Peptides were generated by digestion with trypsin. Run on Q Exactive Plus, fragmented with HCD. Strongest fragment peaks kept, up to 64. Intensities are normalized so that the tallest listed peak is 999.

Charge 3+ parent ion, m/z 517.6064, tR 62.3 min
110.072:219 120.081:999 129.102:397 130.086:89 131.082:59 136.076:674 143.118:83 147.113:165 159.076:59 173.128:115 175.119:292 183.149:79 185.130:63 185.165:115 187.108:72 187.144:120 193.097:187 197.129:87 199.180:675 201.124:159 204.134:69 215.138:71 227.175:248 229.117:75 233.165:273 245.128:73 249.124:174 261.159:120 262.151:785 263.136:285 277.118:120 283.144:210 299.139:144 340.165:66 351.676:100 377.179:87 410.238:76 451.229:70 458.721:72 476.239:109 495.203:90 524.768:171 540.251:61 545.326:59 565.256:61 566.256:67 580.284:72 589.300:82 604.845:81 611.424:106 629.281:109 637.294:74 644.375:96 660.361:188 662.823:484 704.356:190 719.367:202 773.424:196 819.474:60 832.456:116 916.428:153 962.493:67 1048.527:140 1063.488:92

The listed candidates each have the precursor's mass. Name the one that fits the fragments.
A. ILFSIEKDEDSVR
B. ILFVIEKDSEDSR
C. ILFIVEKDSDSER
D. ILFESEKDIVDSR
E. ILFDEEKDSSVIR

Answer: D
Compare the matched b and y ions: 6 for A, 7 for B, 5 for C, 11 for D and 5 for E.

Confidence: very high, 99%
Ions assigned: 120.081 [immonium F], 262.151 [y(2)], 199.180 [a(2)], 662.823 [y(11)++], 175.119 [y(1)], 233.165 [int. LF-CO], 227.175 [b(2)], 719.367 [b(6)], 704.356 [y(6)], 249.124 [int. FE-CO], 524.768 [y(9)++], 201.124 [int. DI-CO], 1048.527 [y(9)], 277.118 [int. FE], 261.159 [int. LF], 832.456 [y(7)], 377.179 [y(3)], 229.117 [int. DI], 245.128 [y(2)-NH3], 580.284 [y(10)-H2O++], 962.493 [b(8)]